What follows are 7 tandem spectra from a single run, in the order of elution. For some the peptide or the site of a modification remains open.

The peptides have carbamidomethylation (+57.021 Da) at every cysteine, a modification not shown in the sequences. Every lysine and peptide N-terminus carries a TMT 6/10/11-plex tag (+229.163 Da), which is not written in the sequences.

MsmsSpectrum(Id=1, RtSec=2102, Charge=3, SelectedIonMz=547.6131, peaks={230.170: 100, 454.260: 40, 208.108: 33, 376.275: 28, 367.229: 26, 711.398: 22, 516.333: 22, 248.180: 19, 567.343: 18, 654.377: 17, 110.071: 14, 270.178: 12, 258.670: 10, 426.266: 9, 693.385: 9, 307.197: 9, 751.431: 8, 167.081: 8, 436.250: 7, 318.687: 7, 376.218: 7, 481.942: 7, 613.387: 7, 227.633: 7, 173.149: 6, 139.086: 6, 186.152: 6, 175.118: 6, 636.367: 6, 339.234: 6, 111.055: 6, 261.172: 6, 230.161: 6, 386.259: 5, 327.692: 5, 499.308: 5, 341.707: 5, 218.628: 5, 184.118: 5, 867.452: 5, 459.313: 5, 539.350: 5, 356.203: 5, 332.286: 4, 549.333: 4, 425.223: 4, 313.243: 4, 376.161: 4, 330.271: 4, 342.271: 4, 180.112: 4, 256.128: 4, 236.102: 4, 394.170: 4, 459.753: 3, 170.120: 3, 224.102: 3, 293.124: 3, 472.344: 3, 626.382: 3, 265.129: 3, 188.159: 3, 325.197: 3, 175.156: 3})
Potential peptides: unassigned
Neutral mass: 1639.817 Da

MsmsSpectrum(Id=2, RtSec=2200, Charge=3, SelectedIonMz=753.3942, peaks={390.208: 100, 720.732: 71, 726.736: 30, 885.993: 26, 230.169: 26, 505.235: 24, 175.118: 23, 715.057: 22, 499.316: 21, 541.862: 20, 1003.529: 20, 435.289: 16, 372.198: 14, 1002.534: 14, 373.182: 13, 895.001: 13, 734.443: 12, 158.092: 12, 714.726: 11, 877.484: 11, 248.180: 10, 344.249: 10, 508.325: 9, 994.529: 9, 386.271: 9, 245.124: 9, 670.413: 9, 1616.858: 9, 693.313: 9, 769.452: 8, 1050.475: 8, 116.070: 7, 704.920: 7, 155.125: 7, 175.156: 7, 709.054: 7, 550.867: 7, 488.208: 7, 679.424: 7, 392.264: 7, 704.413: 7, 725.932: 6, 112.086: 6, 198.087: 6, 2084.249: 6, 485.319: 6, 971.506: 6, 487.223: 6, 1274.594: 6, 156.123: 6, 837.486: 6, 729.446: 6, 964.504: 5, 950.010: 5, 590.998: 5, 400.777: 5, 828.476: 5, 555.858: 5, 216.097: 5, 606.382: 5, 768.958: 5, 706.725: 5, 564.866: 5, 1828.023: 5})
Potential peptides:
1. RKGSQITQQS[+79.9663]TN[+0.9840]QSR, 50%
2. RKGS[+79.9663]QITQQSTNQSR as its M+1 isotope, 40%
3. anything else, 10%
Protein match: Cyclin-dependent kinase 9 (CDK9, P50750) | Position in protein: 344-358 | Species: Homo sapiens | Neutral mass: 2257.161 Da
Interpreted peaks for the leading candidate: immonium R-NH3 (112.086) | y1-NH3 (158.092) | y1 (175.118) | int SQ-H2O (198.087) | int SQ (216.097) | intact tag (230.169) | y2-NH3 (245.124) | y3-H2O (372.198) | y3-NH3 (373.182) | b1 (386.271) | y3 (390.208) | b3-NH3^2 (392.264) | b3^2 (400.777) | b4-H2O^2 (435.289) | y4-H2O (487.223) | y4-NH3 (488.208) | b5-H2O^2 (499.316) | y4 (505.235) | b5^2 (508.325) | b6-H2O^2 (555.858) | b6^2 (564.866) | b7-H2O^2 (606.382) | b8-H2O^2 (670.413) | b8^2 (679.424) | precursor-H3PO4^3 (720.732) | b9-H2O^2 (734.443) | b11-H3PO4^2 (828.476) | b12-H3PO4^2 (885.993)

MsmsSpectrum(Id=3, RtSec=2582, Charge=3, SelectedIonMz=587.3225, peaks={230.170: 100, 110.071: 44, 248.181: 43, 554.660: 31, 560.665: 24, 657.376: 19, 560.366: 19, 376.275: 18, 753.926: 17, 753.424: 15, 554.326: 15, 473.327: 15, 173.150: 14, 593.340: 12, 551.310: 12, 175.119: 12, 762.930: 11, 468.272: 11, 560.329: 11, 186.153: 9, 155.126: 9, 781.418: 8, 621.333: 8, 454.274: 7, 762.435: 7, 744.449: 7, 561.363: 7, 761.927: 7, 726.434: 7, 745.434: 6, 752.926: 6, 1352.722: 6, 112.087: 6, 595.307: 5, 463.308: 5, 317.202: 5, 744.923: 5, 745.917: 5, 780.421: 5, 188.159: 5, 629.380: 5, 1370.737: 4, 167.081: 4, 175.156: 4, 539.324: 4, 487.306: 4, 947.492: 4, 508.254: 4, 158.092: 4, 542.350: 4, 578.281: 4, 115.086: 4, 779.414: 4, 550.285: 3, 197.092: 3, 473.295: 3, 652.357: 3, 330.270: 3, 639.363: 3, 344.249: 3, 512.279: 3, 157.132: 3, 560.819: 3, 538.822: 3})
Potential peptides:
1. SCTKPS[+79.9663]PSK as its M+1 isotope, 75%
2. anything else, 25%
Neutral mass: 1758.946 Da (M+1 peak)
Interpreted peaks: intact tag (230.170) | b1 (317.202) | y1 (376.275) | y2 (463.308) | b4^2 (468.272) | y3-H2O (542.350) | a3 (550.285) | b6-H3PO4^2 (551.310) | precursor-H3PO4^3 (554.326) | precursor-H3PO4^3 iso1 (554.660) | y3 (560.366) | b3 (578.281) | y4-H3PO4 (629.380) | y5-H3PO4 (726.434)

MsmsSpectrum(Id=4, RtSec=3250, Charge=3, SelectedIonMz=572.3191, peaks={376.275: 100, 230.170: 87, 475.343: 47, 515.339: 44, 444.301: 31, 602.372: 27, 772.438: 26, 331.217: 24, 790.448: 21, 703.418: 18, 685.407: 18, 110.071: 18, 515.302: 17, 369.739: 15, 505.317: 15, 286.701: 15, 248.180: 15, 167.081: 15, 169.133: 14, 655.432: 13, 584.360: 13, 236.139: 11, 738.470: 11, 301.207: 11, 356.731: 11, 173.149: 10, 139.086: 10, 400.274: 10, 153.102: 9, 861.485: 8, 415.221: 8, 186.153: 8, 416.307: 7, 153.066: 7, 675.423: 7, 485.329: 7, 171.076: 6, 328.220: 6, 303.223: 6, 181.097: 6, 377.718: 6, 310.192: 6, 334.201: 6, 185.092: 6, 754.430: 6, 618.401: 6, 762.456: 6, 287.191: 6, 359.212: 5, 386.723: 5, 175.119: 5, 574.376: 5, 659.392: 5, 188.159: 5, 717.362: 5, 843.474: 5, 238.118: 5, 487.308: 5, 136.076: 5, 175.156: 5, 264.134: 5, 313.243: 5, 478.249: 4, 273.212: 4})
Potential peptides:
1. TIASTSATT[+79.9663]PVK, 98%
Modifications: phosphorylation on T9 | Cleavages seen: 10 of 11 | Protein match: Sciellin (SCEL, O95171) | Position in protein: 146-157 | Species: Homo sapiens | Neutral mass: 1713.935 Da
Interpreted peaks: intact tag (230.170) | y3^2 (286.701) | a1 (303.223) | y4-H3PO4^2 (328.220) | b1 (331.217) | y1 (376.275) | a2 (416.307) | b2 (444.301) | y2 (475.343) | b3 (515.339) | a4 (574.376) | b4-H2O (584.360) | b4 (602.372) | y4-H3PO4 (655.432) | a5 (675.423) | b5-H2O (685.407) | b5 (703.418) | a6 (762.456) | b6-H2O (772.438) | b6 (790.448) | b7-H2O (843.474) | b7 (861.485)

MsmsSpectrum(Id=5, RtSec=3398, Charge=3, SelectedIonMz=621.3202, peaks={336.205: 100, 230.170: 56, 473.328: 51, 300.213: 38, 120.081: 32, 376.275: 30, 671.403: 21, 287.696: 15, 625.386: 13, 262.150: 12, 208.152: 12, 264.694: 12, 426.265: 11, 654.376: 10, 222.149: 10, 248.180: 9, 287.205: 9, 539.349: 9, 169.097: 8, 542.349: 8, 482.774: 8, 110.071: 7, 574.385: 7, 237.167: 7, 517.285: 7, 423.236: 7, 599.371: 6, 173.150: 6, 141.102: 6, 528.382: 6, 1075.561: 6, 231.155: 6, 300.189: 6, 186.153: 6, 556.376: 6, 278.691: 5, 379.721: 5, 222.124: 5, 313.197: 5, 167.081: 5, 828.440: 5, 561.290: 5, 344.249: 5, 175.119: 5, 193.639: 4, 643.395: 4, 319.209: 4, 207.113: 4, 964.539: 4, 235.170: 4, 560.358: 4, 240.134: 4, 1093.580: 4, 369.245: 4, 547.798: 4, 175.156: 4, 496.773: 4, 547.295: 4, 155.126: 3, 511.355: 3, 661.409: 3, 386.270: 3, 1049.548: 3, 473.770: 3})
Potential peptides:
1. RGLN[+0.9840]S[+79.9663]SFETSPK, 85%
2. anything else, 15%
Modifications: deamidation on N4 and phosphorylation on S5 | Cleavages seen: 8 of 11 | Protein match: Serine/threonine-protein kinase VRK3 (VRK3, Q8IV63) | Position in protein: 50-61 | Species: Homo sapiens | Neutral mass: 1860.939 Da
Interpreted peaks: immonium F (120.081) | b1^2 (193.639) | b2^2 (222.149) | intact tag (230.170) | y2^2 (237.167) | b3^2 (278.691) | b4^2 (336.205) | y1 (376.275) | b1 (386.270) | b2-NH3 (426.265) | y2 (473.328) | a3 (528.382) | b3-NH3 (539.349) | y3-H2O (542.349) | b3 (556.376) | y3 (560.358) | y4-H2O (643.395) | b4-NH3 (654.376) | y4 (661.409) | b4 (671.403) | y8-H3PO4 (1093.580)

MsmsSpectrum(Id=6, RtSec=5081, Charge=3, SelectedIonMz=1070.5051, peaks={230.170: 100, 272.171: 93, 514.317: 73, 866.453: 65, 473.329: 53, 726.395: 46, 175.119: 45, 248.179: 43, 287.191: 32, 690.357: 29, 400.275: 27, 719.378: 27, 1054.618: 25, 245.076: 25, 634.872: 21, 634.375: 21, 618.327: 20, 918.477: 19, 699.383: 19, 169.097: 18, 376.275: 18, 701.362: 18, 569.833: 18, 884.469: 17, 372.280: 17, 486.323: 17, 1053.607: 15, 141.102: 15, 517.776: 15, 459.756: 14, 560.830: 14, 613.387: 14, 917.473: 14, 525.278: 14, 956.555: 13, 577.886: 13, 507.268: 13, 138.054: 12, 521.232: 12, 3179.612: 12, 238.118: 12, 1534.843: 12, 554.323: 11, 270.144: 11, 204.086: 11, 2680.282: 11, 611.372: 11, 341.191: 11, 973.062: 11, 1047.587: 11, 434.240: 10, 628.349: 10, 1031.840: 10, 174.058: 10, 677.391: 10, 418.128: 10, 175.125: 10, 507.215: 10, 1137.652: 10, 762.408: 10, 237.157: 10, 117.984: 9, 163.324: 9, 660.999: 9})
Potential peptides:
1. GLNPDGT[+79.9663]PALSTLGGFS[+79.9663]PASKPSS[+79.9663]PR, 45%
2. GLNPDGTPALS[+79.9663]TLGGFS[+79.9663]PASKPSS[+79.9663]PR, 15%
3. GLNPDGT[+79.9663]PALS[+79.9663]TLGGFSPASKPSS[+79.9663]PR, 10%
4. GLNPDGT[+79.9663]PALST[+79.9663]LGGFSPASKPSS[+79.9663]PR, 5%
5. anything else, 25%
The doubt is over which residue is modified.
Neutral mass: 3208.493 Da
Interpreted peaks for the leading candidate: y1 (175.119) | intact tag (230.170) | y2 (272.171) | b1 (287.191) | y3-H3PO4 (341.191) | a2 (372.280) | b2 (400.275) | a3 (486.323) | b3 (514.317) | y5-H3PO4 (525.278) | b4 (611.372) | int PASK (613.387) | y9^2 (618.327) | b5 (726.395) | b7-H3PO4 (866.453) | y9-H3PO4 (1137.652)

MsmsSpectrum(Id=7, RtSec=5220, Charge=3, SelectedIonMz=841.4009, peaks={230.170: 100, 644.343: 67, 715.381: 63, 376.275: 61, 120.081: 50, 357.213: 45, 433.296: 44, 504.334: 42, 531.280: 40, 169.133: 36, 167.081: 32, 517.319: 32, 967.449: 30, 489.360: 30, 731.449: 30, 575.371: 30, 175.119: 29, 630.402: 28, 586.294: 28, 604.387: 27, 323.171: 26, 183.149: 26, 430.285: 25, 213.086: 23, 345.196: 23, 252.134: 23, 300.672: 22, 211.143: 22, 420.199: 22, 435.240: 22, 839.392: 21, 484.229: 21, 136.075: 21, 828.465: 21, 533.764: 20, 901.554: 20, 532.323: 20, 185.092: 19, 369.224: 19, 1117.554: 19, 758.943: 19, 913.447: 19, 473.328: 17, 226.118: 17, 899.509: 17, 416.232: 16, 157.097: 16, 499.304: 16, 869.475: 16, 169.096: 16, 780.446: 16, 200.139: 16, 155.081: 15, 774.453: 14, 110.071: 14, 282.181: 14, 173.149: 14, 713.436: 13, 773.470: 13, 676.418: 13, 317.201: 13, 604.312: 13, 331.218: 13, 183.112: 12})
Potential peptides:
1. DAIDALSSDFTCGS[+79.9663]PTAAGK, 95%
Modifications: phosphorylation on S14 | Cleavages seen: 12 of 19 | Protein match: Calpastatin (CAST, P20810) | Position in protein: 230-249 | Species: Homo sapiens | Neutral mass: 2521.181 Da
Interpreted peaks: immonium F (120.081) | intact tag (230.170) | a1 (317.201) | b1 (345.196) | y1 (376.275) | b2 (416.232) | y2 (433.296) | y3 (504.334) | y4 (575.371) | b4 (644.343) | y5 (676.418) | b5 (715.381) | y6 (773.470) | b6 (828.465) | y8-H3PO4 (899.509) | b9 (1117.554)

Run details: Organism of origin: Homo sapiens. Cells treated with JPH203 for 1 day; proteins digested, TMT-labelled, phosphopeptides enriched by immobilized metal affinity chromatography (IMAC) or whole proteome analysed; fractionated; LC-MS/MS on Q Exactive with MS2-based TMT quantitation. Proteolysis was carried out with trypsin. The instrument used was Q Exactive.